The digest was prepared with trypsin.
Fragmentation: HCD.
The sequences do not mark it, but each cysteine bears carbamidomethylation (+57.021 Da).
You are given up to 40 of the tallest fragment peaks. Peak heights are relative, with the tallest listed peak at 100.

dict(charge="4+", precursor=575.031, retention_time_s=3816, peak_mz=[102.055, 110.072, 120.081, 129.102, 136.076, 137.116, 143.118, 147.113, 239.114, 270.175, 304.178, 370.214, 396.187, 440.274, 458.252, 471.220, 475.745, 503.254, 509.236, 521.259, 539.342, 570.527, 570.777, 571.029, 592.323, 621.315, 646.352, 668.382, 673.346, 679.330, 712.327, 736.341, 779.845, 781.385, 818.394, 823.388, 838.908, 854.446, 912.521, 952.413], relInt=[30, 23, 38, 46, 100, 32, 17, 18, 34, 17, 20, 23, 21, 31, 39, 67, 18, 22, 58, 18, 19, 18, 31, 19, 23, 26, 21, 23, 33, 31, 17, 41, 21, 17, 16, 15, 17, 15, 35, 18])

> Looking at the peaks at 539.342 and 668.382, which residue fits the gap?
The separation is 129.040, consistent with glutamate (E) at residue mass 129.043.

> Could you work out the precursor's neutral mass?
Computed: 2296.095 Da. Method: (m/z − 1.00728) × 4.

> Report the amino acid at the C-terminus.
K = lysine.

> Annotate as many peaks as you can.
147.113 -> y1; 440.274 -> y3; 539.342 -> y4; 270.175 -> y4(2+); 668.382 -> y5; 370.214 -> y6(2+); 854.446 -> y7; 673.346 -> y11(2+); 781.385 -> y13(2+); 521.259 -> y13(3+); 304.178 -> b2; 458.252 -> b4; 621.315 -> b5; 736.341 -> b6; 952.413 -> b8; 779.845 -> b13(2+); 129.102 -> y1-H2O; 570.527 -> precursor-H2O(4+); 570.777 -> precursor-NH3(4+); 102.055 -> imm(E); 110.072 -> imm(H); 120.081 -> imm(F); 136.076 -> imm(Y); 571.029 -> precursor-NH3(4+) iso1

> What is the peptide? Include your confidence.
RFPGYDSESKEFN(deam)AEVHRK, near certain, 99%

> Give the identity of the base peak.
Ion: imm(Y). m/z: 136.076. Corresponds to the immonium ion of tyrosine.